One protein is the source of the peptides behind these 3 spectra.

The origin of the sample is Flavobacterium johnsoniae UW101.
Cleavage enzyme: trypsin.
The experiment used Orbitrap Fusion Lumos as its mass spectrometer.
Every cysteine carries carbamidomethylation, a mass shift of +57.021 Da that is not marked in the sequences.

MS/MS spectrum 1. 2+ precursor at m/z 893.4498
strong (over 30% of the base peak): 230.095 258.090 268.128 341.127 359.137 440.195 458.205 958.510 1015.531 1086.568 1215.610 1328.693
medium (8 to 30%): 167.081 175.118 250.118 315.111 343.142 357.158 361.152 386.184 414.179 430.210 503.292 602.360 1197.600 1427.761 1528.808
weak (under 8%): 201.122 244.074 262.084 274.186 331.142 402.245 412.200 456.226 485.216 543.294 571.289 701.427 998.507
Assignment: PCTVIEAGPCVVTQVR [secure, 99%]
Marked peaks:
175.118 → y1+ +R
274.186 → y2+ +V
402.245 → y3+ +Q
503.292 → y4+ +T
602.360 → y5+ +V
701.427 → y6+ +V
958.510 → y8+ +PC
1015.531 → y9+ +G
1086.568 → y10+ +A
1215.610 → y11+ +E
1328.693 → y12+ +I
1427.761 → y13+ +V
1528.808 → y14+ +T
258.090 → b2+ +PC
359.137 → b3+ +T
458.205 → b4+ +V
571.289 → b5+ +I
998.507 → y9-NH3+
1197.600 → y11-H2O+
341.127 → b3-H2O+
440.195 → b4-H2O+
230.095 → a2+
331.142 → a3+
430.210 → a4+
543.294 → a5+
201.122 → int(TV)
244.074 → int(CT-H2O)
262.084 → int(CT)
315.111 → int(GPC)
343.142 → int(CTV-H2O)
357.158 → int(PCV)
361.152 → int(CTV)
414.179 → int(GPCV)
456.226 → int(PCVV)

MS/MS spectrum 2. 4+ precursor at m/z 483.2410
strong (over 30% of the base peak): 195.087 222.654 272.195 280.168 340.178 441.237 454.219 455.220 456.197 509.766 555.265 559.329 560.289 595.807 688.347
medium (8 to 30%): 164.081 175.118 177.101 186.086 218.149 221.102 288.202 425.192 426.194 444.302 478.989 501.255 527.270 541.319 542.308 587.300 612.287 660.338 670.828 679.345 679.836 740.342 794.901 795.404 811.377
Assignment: HGFGGVGQATHGQHN(+0.98)RLR [probable, 85%]; else HGFGGVGQATHGQHNR(+0.98)LR [outside chance, 5%]
Marked peaks (top candidate):
175.118 → y1+ +R
288.202 → y2+ +L
444.302 → y3+ +R
222.654 → y3++
559.329 → y4+ +N(+0.98)
280.168 → y4++
441.237 → y7++ +GQH
509.766 → y8++ +H
340.178 → y8+++
560.289 → y9++ +T
595.807 → y10++ +A
688.347 → y12++ +GQ
794.901 → y15++ +GGV
195.087 → b2+ +HG
456.197 → b5+ +FGG
555.265 → b6+ +V
612.287 → b7+ +G
740.342 → b8+ +Q
811.377 → b9+ +A
541.319 → y4-H2O+
501.255 → y8-NH3++
587.300 → y10-NH3++
679.345 → y12-H2O++
679.836 → y12-NH3++
527.270 → a6+
478.989 → precursor-NH3++++
186.086 → int(GQ)
795.404 → y15++ isotope

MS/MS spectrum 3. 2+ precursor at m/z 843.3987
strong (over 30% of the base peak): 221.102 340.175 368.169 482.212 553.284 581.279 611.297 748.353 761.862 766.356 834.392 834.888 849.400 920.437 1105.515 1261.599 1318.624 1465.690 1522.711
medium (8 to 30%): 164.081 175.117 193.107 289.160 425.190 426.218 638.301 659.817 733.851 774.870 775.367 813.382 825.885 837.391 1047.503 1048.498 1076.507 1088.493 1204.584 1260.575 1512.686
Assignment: (+26.02)-HGFGGVGQATHGQHNR [probable, 90%]
Marked peaks:
175.117 → y1+ +R
289.160 → y2+ +N
426.218 → y3+ +H
611.297 → y5+ +GQ
748.353 → y6+ +H
849.400 → y7+ +T
920.437 → y8+ +A
1048.498 → y9+ +Q
1105.515 → y10+ +G
1204.584 → y11+ +V
1261.599 → y12+ +G
1318.624 → y13+ +G
659.817 → y13++
1465.690 → y14+ +F
1522.711 → y15+ +G
761.862 → y15++
164.081 → b1+ +(+26.02)-H
221.102 → b2+ +G
368.169 → b3+ +F
425.190 → b4+ +G
482.212 → b5+ +G
581.279 → b6+ +V
638.301 → b7+ +G
766.356 → b8+ +Q
837.391 → b9+ +A
1260.575 → b13+
1088.493 → y10-NH3+
193.107 → a2+
340.175 → a3+
553.284 → a6+
834.392 → precursor-H2O++
834.888 → precursor-NH3++

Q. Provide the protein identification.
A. Large ribosomal subunit protein uL3 (rplC, A5FMY1).

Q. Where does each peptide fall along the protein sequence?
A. PCTVIEAGPCVVTQVR (23-38), HGFGGVGQATHGQHNR (124-139), HGFGGVGQATHGQHNRLR (124-141).

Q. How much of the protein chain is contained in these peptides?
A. 34 of its 205 residues (17%).